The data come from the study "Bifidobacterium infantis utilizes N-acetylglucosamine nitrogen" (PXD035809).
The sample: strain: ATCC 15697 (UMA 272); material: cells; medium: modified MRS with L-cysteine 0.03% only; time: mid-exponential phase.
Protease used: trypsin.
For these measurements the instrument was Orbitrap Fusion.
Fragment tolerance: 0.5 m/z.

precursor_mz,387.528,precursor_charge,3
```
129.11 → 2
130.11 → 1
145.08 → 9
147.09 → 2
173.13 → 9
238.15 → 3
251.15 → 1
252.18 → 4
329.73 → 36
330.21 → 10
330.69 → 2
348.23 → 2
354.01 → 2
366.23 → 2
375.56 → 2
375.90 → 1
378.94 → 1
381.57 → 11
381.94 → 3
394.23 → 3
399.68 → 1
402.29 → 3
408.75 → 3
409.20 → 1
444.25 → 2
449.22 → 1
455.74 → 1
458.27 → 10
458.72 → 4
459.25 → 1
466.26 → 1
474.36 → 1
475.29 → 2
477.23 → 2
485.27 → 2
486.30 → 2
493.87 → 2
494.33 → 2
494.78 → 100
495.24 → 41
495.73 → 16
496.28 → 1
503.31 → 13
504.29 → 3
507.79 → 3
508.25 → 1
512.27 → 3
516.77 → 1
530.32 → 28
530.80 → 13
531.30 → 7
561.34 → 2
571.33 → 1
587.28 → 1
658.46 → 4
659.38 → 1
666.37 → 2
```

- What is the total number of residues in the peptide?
  Residues: 10.

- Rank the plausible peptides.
  TAGQHYENLK (firm)

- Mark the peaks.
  [(503.31, "y4+"), (252.18, "y4++"), (402.29, "y6++"), (494.78, "y8++"), (530.32, "y9++"), (173.13, "b2+"), (658.46, "b6+"), (329.73, "b6++"), (394.23, "b7++"), (507.79, "b9++"), (485.27, "y4-H2O+"), (145.08, "a2+"), (381.57, "parent-H2O+++"), (504.29, "y4+ isotope"), (659.38, "b6+ isotope")]

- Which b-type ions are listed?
  b2, b6, b7 and b9.

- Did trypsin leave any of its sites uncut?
  Missed cleavages: none.

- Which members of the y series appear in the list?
  y4, y6, y8 and y9.

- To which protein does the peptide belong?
  Pyridoxamine 5'-phosphate oxidase-related, FMN-binding (Blon_1007, B7GQM3, Bifidobacterium longum), residues 50 to 59.